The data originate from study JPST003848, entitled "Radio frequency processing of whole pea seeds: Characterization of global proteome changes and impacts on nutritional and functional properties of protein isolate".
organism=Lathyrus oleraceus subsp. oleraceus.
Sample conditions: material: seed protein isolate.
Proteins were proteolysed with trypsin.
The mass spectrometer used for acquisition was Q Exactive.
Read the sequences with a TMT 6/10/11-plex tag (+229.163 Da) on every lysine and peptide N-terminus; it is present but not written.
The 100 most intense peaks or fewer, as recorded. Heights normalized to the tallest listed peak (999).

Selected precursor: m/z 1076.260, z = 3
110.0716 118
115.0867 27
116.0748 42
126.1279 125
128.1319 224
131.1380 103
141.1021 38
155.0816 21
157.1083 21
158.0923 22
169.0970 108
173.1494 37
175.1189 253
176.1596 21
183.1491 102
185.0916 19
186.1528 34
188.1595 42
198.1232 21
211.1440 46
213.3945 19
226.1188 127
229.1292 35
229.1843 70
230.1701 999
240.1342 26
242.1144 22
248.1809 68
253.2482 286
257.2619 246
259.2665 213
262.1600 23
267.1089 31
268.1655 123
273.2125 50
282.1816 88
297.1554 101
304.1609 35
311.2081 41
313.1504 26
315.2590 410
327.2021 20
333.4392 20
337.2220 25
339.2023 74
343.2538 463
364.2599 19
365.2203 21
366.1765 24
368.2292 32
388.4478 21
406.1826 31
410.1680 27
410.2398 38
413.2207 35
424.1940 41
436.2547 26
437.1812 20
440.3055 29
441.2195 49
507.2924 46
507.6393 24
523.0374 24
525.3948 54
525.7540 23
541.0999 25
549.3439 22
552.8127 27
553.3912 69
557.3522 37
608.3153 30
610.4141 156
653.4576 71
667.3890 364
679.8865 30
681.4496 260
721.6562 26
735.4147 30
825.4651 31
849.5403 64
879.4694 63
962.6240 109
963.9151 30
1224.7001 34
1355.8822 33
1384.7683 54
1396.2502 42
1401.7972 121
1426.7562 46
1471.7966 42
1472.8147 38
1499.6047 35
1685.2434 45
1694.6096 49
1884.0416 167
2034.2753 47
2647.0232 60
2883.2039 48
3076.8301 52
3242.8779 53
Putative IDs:
1. LPLGAPALM[Oxidation]M[Oxidation]SPQAVSPGLVRPDLLHER: 0.99
Mods: oxidation on M9 and oxidation on M10
Theoretical neutral mass: 3225.7569 Da
Matched intensity: 64%
Bonds covered: 14 of 27
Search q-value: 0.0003
Taxon: Pisum sativum
Assigned peaks:
175.12: y1
304.16: y2
441.22: y3
667.39: y5
879.47: y7
1401.80: y12
1884.04: y17
343.25: b1
440.31: b2
553.39: b3
610.41: b4
681.45: b5
849.54: b7
962.62: b8
157.11: y1-18
158.09: y1-17
424.19: y3-17
1384.77: y12-17
1471.80: y13-17
315.26: a1
525.39: a3
653.46: a5
226.12: internal-GAP
240.13: internal-APA
242.11: internal-SPG
268.17: internal-PLG
282.18: internal-PAL
297.16: internal-PQA
313.15: internal-SPQ
339.20: internal-PLGA
436.25: internal-PLGAP
507.29: internal-PLGAPA
110.07: H immonium
230.17: intact tag
126.13: reporter ion
128.13: reporter ion
131.14: reporter ion